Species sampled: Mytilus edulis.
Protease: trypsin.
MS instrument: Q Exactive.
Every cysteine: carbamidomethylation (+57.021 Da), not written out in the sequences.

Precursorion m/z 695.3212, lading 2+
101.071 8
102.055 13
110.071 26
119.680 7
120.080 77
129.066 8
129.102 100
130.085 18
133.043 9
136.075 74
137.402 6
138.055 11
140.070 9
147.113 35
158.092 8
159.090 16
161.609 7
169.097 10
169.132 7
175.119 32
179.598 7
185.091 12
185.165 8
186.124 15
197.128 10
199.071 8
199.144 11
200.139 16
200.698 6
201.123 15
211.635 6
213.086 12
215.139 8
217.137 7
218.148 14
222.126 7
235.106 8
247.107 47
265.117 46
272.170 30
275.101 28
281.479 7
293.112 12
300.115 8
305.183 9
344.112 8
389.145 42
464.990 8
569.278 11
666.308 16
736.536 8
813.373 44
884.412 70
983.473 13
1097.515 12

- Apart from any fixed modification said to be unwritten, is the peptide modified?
  The answer is no.

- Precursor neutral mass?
  It is 1388.628 Da, since (m/z − 1.00728) × 2 gives that value.

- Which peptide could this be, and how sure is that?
    EYNVAFMETSAK (prob. 0.99)

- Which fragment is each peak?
  - 147.113: y1
- 218.148: y2
- 305.183: y3
- 666.308: y6
- 813.373: y7
- 884.412: y8
- 983.473: y9
- 1097.515: y10
- 293.112: b2
- 129.102: y1-H2O
- 130.085: y1-NH3
- 200.139: y2-H2O
- 201.123: y2-NH3
- 275.101: b2-H2O
- 389.145: b3-H2O
- 102.055: a1
- 265.117: a2
- 120.080: Imm-F
- 136.075: Imm-Y

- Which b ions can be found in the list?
  b2.

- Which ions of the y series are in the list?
  y1, y2, y3, y6, y7, y8, y9 and y10.